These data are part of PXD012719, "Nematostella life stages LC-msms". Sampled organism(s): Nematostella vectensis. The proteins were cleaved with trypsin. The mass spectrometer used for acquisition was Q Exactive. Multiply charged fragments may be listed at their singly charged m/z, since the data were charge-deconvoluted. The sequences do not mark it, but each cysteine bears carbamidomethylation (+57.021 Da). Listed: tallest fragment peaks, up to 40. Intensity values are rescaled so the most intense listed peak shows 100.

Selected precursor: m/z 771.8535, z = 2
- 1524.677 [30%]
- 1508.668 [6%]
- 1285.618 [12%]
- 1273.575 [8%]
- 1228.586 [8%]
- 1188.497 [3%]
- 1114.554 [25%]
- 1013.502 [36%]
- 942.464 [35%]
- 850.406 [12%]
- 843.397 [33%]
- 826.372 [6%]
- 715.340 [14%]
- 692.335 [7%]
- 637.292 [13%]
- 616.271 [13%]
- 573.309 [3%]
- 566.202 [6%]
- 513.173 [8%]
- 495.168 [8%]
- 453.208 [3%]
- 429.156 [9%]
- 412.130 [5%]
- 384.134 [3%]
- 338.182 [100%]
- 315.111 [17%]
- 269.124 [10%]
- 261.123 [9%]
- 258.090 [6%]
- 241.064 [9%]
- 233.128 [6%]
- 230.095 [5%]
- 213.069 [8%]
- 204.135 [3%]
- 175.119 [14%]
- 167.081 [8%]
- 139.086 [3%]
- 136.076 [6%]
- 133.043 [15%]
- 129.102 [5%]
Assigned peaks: {"y1+": 175.12, "y2+": 338.18, "y3+": 453.21, "y4+": 616.27, "y5+": 715.34, "y6+": 843.40, "y7+": 942.46, "y8+": 1013.50, "y9+": 1114.55, "y10+": 1228.59, "y11+": 1285.62, "b2+": 258.09, "b3+": 315.11, "b4+": 429.16, "y6-NH3+": 826.37, "b4-NH3+": 412.13, "b5-NH3+": 513.17, "b11-NH3+": 1188.50, "a1+": 133.04, "a2+": 230.10, "PGN internal": 269.12, "imm Y": 136.08}
Putative peptide: CPGNTAVQVYDYR
Conf.: almost certain, 99%
Mods: only the fixed ones; Molecular formula: C66H99N19O22S; Calculated mass: 1541.6933 Da; Error: -0.5 ppm; Share of listed intensity explained: 72%; Bonds covered: 11 of 12; Protein: Major vault protein (NEMVEDRAFT_v1g238247, A7RH80); Species: Nematostella vectensis; Observed mass: 1541.692 Da